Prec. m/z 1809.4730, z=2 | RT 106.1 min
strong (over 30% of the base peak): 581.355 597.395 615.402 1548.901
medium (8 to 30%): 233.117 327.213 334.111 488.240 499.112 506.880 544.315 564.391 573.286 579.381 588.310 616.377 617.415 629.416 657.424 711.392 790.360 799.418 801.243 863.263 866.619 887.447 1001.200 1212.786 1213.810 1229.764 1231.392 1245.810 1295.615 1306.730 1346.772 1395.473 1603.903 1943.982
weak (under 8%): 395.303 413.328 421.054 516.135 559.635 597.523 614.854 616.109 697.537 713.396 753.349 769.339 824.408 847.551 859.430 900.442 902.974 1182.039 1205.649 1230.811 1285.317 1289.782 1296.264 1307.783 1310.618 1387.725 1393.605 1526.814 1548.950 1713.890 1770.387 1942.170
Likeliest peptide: AGTATGQIVAVIGAVVDVQFDEGLPPILNALEVQGR
P(correct): 60%
Ions assigned: y5 588.310, b9 799.418, y12 1306.730

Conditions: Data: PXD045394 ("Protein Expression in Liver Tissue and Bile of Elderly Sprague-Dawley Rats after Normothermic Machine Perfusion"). This one is from Rattus norvegicus. Sample conditions: strain: Sprague-Dawley; material: liver tissue. Proteins were proteolysed with trypsin. Data were collected on impact II.